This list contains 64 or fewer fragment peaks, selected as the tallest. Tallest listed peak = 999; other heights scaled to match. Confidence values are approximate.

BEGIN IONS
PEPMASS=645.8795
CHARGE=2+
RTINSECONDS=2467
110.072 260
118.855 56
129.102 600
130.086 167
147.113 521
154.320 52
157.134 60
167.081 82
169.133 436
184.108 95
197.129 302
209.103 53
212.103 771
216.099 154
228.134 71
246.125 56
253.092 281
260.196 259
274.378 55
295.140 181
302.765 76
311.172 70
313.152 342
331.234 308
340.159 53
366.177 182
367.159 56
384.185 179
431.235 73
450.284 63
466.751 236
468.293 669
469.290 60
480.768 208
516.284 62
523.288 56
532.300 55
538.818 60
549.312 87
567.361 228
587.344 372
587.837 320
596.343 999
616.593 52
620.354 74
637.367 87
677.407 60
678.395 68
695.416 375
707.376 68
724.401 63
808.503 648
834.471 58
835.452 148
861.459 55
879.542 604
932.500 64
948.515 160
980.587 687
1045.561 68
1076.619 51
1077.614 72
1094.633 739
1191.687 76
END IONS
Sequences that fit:
#1 VPNTALQVHALK (99%)
PTMs: none
Calculated monoisotopic mass: 1289.7456 Da
Mass error: -0.9 ppm
Share of listed intensity explained: 83%
Backbone bonds with an ion: 11 of 11
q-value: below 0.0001
Protein match: Ryanodine receptor (RyR, Q24498)
Taxon: Drosophila melanogaster
Measured neutral mass: 1289.744 Da
Fragment ions:
y1	147.113
y2	260.196
y3	331.234
y4	468.293
y5	567.361
y6	695.416
y7	808.503
y8	879.542
y9	980.587
y10	1094.633
y11	1191.687
b2	197.129
b3	311.172
b6	596.343
b7	724.401
b9^2	480.768
b10^2	516.284
y1-18	129.102
y1-17	130.086
y4-18	450.284
y6-17	678.395
y10-18	1076.619
y10-17	1077.614
y10-18^2	538.818
y11-18^2	587.344
y11-17^2	587.837
b7-17	707.376
a2	169.133
prec-17^2	637.367
PN-28 internal	184.108
HA internal	209.103
PN internal	212.103
NT internal	216.099
QV internal	228.134
PNT-18 internal	295.140
PNT internal	313.152
PNTA internal	384.185
H immonium	110.072

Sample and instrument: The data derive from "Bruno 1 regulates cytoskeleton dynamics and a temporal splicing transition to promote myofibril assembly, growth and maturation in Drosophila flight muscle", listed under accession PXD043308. Species sampled: Drosophila melanogaster. Recorded for this sample: material: flight muscle. The protease here was trypsin. MS instrument: Q Exactive HF | fragmentation: HCD.